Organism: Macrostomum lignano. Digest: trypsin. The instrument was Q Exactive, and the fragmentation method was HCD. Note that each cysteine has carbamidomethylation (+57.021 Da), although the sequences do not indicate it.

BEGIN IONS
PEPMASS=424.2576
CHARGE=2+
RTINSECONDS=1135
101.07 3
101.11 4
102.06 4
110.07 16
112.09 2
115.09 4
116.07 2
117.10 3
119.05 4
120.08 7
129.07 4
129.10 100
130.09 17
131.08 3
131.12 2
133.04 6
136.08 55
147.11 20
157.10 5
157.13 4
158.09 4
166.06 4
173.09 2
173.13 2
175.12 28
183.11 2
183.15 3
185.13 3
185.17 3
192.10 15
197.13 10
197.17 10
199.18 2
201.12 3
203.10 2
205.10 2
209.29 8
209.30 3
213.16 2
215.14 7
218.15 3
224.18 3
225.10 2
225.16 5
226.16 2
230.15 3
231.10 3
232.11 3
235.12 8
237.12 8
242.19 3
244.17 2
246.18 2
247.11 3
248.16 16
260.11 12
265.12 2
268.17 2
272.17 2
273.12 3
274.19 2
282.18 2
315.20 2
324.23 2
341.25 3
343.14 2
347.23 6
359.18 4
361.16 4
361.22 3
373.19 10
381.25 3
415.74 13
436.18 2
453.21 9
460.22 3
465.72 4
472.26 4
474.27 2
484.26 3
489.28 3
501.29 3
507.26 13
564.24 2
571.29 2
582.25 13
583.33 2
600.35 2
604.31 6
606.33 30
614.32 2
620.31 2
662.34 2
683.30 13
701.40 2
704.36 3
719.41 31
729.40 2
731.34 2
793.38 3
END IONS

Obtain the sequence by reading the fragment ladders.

The precursor at m/z 424.2576, charge 2+, has a neutral mass of 846.501 Da.

The y ions, taken from the C-terminus, build up from water plus a proton (19.018):
y1 147.11: +128.09 = K
y2 248.16: +101.05 = T
y3 347.23: +99.07 = V
y4 507.26: +160.03 = C(+57.02)
y5 606.33: +99.07 = V
y6 719.41: +113.08 = L/I
The whole peptide (MH+) lies 128.10 above the last y ion, matching K

From a start of one proton (1.007), the b ions read from the N-terminal end:
b2 242.19: +241.18 = a gap consistent with K + L/I
b3 341.25: +99.06 = V
b4 501.29: +160.04 = C(+57.02)
b5 600.35: +99.06 = V
b6 701.40: +101.05 = T
MH+ minus water minus the last b ion: 128.10 = K

The spectrum is assigned to KLVCVTK, calculated mass 846.500 Da. Telling L from I takes more than these masses.

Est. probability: 0.99
Ion assignments: a1 (101.11); y1-H2O (129.10); y1-NH3 (130.09); imm(C(cam)) (133.04); y1 (147.11); b2-H2O (224.18); b2-NH3 (225.16); y2-H2O (230.15); b2 (242.19); y2 (248.16); b3-NH3 (324.23); b3 (341.25); int CVT-H2O (343.14); y3 (347.23); int VCV (359.18); int CVT (361.16); int LVC (373.19); prec-NH3²⁺ (415.74); int VCVT (460.22); int LVCV (472.26); b4-NH3 (484.26); b4 (501.29); y4 (507.26); b5-NH3 (583.33); b5 (600.35); y5 (606.33); b6 (701.40); y6 (719.41)